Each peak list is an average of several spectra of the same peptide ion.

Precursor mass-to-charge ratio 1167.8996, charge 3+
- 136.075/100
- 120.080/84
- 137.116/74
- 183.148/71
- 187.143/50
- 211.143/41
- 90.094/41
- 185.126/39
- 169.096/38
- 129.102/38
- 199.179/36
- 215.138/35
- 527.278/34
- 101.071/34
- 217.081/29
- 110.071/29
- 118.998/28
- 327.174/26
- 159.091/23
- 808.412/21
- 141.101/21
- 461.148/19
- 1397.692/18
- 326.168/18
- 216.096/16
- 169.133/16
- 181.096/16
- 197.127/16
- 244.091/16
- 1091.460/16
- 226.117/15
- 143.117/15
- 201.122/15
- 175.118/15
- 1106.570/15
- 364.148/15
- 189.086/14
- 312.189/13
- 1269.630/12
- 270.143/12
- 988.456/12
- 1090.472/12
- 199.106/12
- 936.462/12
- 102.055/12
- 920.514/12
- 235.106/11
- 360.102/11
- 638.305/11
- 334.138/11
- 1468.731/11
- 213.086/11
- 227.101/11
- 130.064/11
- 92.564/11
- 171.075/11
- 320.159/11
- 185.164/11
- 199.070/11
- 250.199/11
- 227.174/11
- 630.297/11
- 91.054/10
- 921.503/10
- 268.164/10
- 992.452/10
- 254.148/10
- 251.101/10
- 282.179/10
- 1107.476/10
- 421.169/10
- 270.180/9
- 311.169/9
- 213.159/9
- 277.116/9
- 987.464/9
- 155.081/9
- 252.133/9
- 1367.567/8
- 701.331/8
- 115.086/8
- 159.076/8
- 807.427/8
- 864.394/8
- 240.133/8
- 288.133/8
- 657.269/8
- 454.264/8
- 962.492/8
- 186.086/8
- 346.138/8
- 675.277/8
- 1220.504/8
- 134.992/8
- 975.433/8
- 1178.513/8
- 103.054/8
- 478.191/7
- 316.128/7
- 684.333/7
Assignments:
* 101.071 = imm Q
* 102.055 = imm E
* 120.080 = imm F
* 136.075 = imm Y
* 175.118 = y1+
* 187.143 = a2+
* 197.127 = b2-H2O+
* 215.138 = b2+
* 320.159 = int GYV
* 326.168 = int PLD
* 360.102 = int DED
* 454.264 = int PLDK
* 461.148 = int TDED
* 638.305 = y6+
* 657.269 = b6-H2O+
* 675.277 = b6+
* 808.412 = y8+
* 936.462 = y9+
* 1106.570 = y11+
* 1269.630 = y12+
* 1397.692 = y14+
* 1468.731 = y15+
Proposed peptides: {"TLTDEDIAGYVASDEPLDKAGAYGIQGLGGCFVR": "90%"}
PTMs: none
Share of listed intensity explained: 30%
Backbone bonds with an ion: 10 of 33
Protein: dTTP/UTP pyrophosphatase (yhdE, P25536)
Location: 128-161
Species: Escherichia coli

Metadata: Source species: Escherichia coli. MS2 fragmentation method: HCD.